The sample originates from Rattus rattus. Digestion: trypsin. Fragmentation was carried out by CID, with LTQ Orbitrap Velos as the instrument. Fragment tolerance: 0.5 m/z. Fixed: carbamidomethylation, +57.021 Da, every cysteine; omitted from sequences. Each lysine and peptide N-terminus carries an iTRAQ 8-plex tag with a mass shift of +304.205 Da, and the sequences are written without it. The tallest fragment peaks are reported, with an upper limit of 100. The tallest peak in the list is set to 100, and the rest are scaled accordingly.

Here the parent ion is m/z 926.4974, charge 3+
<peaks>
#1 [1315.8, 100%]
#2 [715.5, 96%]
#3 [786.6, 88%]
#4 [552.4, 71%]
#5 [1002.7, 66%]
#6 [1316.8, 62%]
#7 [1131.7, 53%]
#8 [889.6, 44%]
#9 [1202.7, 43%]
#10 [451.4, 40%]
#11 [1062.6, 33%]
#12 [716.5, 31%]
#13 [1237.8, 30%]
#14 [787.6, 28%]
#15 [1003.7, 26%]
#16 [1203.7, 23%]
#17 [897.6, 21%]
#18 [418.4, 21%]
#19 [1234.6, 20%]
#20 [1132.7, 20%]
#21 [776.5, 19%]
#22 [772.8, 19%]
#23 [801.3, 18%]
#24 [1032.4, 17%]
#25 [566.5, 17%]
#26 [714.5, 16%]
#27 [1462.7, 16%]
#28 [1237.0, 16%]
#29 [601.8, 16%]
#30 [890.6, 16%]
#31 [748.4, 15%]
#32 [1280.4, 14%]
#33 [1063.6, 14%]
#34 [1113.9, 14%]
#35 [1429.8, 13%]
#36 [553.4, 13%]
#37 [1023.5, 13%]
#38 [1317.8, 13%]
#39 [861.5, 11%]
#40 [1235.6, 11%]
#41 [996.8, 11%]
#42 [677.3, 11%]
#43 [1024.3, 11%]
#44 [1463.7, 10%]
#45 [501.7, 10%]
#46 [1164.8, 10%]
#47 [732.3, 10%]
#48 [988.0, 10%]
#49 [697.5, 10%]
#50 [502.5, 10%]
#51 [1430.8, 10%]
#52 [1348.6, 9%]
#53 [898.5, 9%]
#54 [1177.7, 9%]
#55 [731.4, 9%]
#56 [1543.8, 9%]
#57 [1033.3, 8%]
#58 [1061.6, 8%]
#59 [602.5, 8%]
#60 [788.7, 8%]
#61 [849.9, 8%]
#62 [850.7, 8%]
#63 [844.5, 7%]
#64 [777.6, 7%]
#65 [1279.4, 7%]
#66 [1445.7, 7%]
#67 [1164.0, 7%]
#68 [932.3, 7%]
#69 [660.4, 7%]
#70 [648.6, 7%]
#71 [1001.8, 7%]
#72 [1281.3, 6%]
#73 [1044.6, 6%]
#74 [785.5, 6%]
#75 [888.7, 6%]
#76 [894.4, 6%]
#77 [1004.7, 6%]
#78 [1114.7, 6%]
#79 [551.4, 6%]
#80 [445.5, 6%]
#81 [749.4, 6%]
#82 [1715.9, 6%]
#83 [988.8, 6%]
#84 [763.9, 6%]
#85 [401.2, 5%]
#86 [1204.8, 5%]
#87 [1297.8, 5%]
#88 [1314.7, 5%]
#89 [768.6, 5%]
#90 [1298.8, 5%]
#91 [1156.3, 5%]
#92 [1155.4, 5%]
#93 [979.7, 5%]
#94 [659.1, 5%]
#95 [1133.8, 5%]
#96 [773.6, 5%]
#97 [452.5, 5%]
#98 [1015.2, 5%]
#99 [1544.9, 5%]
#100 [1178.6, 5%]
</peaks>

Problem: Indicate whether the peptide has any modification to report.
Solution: No.

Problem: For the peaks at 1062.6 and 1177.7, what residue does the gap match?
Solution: The gap equals 115.1 and corresponds to aspartate (D), which has a residue mass of 115.0.

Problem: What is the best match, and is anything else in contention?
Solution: ITEQLIEAINNGDFEAYTK
Confidence in the match: 99%
Alternative assignments: none in contention

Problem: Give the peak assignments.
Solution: 418.4 -> b1 | 451.4 -> y1 | 452.5 -> y1 isotope | 552.4 -> y2 | 553.4 -> y2 isotope | 566.5 -> b7++ | 648.6 -> b3 | 697.5 -> y3-H2O | 715.5 -> y3 | 716.5 -> y3 isotope | 732.3 -> y10++ | 768.6 -> y4-H2O | 772.8 -> b11++ | 776.5 -> b4 | 777.6 -> b4 isotope | 786.6 -> y4 | 787.6 -> y4 isotope | 801.3 -> b12++ | 888.7 -> y13++ | 889.6 -> b5 | 890.6 -> b5 isotope | 897.6 -> y5-H2O | 996.8 -> b15++ | 1001.8 -> y15++ | 1002.7 -> b6 | 1003.7 -> b6 isotope | 1032.4 -> b16++ | 1044.6 -> y6-H2O | 1062.6 -> y6 | 1063.6 -> y6 isotope | 1113.9 -> b17++ | 1131.7 -> b7 | 1132.7 -> b7 isotope | 1177.7 -> y7 | 1178.6 -> y7 isotope | 1202.7 -> b8 | 1203.7 -> b8 isotope | 1234.6 -> y8 | 1235.6 -> y8 isotope | 1315.8 -> b9 | 1316.8 -> b9 isotope | 1348.6 -> y9 | 1429.8 -> b10 | 1430.8 -> b10 isotope | 1462.7 -> y10 | 1463.7 -> y10 isotope | 1543.8 -> b11 | 1544.9 -> b11 isotope | 1715.9 -> b13

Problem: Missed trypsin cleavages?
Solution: None.

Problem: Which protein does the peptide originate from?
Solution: Calcium/calmodulin-dependent protein kinase type II subunit gamma (Camk2g, P11730, Rattus norvegicus), residues 402 to 420; it is shared, with other genes numbering 1.

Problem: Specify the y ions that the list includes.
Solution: y1, y2, y3, y4, y6, y7, y8, y9, y10, y13 and y15.

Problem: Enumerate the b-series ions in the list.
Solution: b1, b3, b4, b5, b6, b7, b8, b9, b10, b11, b12, b13, b15, b16 and b17.